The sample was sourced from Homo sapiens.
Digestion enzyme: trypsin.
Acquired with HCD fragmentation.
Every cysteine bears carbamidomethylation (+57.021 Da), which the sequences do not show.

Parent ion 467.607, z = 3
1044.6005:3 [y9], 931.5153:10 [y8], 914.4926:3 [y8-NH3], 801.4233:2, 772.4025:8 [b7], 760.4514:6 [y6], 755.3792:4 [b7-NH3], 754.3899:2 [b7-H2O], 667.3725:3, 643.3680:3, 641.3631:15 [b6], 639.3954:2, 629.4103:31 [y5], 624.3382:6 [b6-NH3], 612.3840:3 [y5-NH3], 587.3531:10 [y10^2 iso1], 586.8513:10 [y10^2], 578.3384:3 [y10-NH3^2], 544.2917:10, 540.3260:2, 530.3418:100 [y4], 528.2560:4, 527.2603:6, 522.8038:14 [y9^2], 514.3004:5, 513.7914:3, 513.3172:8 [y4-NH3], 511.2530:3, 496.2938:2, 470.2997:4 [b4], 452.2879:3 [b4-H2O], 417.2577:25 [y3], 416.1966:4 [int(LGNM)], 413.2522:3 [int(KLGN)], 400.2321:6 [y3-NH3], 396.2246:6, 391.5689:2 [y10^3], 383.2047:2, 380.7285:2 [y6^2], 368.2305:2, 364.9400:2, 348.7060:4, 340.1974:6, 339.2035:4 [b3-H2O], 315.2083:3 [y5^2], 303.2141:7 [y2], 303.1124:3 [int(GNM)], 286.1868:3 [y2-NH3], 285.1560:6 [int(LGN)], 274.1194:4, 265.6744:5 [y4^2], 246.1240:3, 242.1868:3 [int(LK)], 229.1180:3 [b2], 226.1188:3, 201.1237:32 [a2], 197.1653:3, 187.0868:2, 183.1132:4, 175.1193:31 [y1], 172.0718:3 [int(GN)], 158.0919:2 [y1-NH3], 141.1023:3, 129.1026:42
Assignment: DLKLGNMVLNKR (very high, 99%)
Molecular formula: C60H109N19O17S
Calculated monoisotopic mass: 1399.7970 Da
Explained intensity: 75%
Backbone bonds with an ion: 9 of 11
Measured neutral mass: 1399.799 Da